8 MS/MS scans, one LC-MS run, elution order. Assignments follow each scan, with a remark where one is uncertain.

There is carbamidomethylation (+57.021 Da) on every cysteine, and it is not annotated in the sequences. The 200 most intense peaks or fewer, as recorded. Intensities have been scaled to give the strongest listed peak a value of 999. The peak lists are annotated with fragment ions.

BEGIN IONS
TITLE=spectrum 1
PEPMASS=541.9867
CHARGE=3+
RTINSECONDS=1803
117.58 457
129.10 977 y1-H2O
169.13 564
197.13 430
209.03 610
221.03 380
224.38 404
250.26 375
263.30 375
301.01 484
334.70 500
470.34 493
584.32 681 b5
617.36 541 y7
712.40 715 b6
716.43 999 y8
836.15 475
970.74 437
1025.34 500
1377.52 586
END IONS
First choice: RLQEGKPVVGVLGGSK (90%)

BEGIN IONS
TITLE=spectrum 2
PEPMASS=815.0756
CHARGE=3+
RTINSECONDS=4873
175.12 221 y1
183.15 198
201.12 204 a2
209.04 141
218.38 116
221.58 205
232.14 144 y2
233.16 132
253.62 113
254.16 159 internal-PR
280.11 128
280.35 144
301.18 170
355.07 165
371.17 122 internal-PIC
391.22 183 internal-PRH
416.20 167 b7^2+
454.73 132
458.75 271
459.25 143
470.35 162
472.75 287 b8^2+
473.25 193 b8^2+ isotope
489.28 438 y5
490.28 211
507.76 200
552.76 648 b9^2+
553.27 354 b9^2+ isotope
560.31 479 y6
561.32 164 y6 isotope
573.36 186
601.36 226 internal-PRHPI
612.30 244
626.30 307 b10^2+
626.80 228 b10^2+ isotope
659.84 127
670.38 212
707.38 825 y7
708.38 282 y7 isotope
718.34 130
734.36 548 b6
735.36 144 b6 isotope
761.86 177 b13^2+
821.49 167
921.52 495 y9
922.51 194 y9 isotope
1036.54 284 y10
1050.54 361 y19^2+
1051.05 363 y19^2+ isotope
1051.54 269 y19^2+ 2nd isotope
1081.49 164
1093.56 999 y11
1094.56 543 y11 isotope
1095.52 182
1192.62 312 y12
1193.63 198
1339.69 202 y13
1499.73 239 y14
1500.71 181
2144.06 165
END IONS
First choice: VEDPRHPICFVGDTLFAGSIGR (99%)

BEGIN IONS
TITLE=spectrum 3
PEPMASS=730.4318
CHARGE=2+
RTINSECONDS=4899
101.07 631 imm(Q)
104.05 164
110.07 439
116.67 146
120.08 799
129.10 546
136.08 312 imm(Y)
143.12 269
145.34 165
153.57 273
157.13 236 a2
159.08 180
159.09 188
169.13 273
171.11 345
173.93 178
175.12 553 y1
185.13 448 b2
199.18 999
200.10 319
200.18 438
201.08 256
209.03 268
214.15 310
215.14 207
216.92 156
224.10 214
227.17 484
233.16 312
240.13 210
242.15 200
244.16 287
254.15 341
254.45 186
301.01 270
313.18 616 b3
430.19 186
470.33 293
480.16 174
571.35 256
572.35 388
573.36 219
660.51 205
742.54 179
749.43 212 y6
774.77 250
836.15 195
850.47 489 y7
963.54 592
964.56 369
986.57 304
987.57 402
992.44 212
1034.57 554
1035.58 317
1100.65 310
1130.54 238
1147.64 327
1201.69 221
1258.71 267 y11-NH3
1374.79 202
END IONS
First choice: LAQLALTQLYGIR (90%)

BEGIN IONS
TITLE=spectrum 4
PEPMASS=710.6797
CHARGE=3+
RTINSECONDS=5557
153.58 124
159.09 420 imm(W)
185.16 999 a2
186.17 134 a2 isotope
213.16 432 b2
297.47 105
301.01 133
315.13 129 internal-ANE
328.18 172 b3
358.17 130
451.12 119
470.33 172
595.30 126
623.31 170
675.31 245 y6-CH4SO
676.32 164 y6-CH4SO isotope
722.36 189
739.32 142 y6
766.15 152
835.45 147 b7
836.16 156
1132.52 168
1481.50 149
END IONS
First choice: VIDIWAHVTEQVANEM[Oxidation]MK (30%); VIDIWAHVTEQVANEMM[Oxidation]K (30%)

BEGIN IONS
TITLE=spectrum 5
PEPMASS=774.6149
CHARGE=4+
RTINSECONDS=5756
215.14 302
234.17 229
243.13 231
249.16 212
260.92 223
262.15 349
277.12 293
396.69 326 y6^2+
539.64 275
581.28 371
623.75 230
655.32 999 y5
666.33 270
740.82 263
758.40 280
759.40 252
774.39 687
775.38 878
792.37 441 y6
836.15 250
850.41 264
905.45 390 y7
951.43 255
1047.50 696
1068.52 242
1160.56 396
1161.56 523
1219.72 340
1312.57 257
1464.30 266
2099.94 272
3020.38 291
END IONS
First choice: [Gln->pyro-Glu]-QSFESSLAHLHTEYLDSYVLHGPYYR (60%)

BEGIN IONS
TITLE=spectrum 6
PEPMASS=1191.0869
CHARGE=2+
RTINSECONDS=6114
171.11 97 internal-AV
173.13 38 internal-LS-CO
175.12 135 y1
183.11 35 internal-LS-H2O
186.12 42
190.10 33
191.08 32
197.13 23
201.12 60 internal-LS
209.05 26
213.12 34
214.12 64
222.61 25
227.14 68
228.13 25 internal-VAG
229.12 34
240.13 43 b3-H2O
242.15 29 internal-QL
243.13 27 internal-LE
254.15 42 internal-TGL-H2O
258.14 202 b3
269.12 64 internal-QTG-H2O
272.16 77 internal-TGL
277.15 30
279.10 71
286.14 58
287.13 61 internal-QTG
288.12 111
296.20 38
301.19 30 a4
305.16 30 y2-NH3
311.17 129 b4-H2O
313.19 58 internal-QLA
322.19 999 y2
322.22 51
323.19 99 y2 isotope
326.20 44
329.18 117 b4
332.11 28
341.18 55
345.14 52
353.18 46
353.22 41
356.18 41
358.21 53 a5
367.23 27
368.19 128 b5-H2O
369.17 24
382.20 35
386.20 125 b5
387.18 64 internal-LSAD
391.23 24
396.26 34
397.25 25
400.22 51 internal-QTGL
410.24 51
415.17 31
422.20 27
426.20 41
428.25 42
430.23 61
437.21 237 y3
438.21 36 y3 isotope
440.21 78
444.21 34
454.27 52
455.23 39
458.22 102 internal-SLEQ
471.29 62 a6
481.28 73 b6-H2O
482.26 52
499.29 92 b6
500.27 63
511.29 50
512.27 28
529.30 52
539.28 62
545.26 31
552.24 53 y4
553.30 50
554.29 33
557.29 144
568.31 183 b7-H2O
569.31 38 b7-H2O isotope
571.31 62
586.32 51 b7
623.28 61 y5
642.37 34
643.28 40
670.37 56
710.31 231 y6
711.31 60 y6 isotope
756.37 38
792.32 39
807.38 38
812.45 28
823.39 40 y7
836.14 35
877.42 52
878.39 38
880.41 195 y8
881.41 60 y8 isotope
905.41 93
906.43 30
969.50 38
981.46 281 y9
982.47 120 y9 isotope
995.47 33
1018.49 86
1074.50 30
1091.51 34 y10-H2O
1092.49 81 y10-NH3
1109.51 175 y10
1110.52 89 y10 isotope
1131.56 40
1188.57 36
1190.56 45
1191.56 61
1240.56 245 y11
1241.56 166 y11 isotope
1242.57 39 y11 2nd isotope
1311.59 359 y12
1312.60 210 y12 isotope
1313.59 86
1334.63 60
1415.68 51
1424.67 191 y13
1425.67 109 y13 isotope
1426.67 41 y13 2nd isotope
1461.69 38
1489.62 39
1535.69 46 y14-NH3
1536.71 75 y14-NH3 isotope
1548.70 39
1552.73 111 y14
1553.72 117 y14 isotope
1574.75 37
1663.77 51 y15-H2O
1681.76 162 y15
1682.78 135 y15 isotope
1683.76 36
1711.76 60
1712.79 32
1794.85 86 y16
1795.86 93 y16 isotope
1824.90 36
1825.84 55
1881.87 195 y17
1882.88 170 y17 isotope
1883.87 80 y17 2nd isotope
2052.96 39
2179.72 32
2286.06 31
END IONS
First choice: SAVAGLSLEQLAMQTGLSADDFR via the M+1 peak (90%)

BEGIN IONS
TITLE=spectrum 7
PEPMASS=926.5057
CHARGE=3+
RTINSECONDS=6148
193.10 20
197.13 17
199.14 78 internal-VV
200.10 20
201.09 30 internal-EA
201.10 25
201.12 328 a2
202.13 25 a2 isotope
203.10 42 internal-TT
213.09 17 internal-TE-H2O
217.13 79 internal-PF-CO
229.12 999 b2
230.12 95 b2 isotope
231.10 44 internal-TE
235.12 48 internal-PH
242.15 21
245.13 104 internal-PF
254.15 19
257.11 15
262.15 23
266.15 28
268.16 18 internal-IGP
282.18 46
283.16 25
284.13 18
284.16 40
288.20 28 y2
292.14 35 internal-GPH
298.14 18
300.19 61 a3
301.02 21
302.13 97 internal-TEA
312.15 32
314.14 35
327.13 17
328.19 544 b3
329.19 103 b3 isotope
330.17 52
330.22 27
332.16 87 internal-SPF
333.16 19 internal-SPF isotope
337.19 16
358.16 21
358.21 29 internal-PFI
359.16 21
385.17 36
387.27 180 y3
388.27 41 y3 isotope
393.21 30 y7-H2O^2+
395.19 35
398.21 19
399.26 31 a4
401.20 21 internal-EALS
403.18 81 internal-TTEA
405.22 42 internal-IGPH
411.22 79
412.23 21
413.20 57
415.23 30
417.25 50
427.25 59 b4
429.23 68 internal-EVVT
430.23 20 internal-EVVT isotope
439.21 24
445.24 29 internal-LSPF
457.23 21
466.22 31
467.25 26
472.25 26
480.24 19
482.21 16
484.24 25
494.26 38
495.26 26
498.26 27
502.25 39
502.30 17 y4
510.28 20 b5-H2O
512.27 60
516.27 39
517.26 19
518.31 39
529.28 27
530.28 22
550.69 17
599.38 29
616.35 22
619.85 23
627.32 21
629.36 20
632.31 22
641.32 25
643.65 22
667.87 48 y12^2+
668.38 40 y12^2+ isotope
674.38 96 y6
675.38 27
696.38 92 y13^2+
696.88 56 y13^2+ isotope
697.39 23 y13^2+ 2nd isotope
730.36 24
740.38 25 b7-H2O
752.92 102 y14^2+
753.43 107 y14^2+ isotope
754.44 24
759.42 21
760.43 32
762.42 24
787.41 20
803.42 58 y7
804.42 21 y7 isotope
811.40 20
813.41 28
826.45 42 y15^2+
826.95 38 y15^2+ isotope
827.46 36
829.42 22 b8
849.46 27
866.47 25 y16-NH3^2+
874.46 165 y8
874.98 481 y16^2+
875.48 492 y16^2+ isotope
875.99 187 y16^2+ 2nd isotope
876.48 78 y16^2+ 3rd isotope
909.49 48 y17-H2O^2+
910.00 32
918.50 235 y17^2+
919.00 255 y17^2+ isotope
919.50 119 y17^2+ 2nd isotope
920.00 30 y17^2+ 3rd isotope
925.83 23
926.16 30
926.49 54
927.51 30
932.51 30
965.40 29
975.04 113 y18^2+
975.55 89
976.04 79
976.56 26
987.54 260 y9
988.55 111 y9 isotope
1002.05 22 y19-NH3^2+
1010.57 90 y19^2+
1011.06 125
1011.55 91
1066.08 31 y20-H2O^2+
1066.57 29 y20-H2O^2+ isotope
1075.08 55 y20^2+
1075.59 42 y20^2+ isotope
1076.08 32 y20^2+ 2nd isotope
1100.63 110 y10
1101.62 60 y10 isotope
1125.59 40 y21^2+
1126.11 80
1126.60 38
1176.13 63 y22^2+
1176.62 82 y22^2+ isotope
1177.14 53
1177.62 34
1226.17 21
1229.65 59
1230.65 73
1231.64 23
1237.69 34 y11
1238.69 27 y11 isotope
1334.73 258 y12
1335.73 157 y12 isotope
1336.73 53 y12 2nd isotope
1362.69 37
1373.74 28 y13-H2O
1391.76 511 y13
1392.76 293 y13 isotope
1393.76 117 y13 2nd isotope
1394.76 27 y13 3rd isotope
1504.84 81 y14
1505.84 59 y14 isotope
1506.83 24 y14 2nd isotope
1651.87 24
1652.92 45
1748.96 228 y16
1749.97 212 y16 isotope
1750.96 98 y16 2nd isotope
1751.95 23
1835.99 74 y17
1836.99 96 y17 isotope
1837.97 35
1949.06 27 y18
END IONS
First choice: VEVVTTEALSPFIGPHILAEATDVLR (99%)

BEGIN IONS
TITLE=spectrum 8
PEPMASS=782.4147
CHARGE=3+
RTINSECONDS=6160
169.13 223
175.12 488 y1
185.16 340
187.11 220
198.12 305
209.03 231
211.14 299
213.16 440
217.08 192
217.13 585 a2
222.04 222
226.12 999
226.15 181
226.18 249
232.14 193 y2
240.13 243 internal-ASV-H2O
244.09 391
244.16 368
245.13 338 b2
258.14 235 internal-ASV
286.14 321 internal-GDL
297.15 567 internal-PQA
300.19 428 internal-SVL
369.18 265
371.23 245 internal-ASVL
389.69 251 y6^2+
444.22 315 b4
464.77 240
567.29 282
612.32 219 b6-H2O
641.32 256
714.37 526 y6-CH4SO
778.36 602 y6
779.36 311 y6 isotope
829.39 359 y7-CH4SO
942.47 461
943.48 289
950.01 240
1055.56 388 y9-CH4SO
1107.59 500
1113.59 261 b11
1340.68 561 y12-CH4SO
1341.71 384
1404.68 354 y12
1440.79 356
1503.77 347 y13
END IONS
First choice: FPQASVLVVGDLILDHYVM[Oxidation]GR (90%)

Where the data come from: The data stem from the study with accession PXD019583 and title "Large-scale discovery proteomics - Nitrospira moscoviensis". The sample was prepared from Nitrospira moscoviensis. The sample: run type: fraction series; strain: M-1; genome: NZ_CP011801.1; material: cells; medium: NOB mineral salts medium with nitrite; setting: membrane bioreactor, steady state; extract: soluble protein fraction, high pH reversed-phase fractionated; fraction: high pH fraction 7. Digestion enzyme: trypsin. Analysis was carried out on Q Exactive.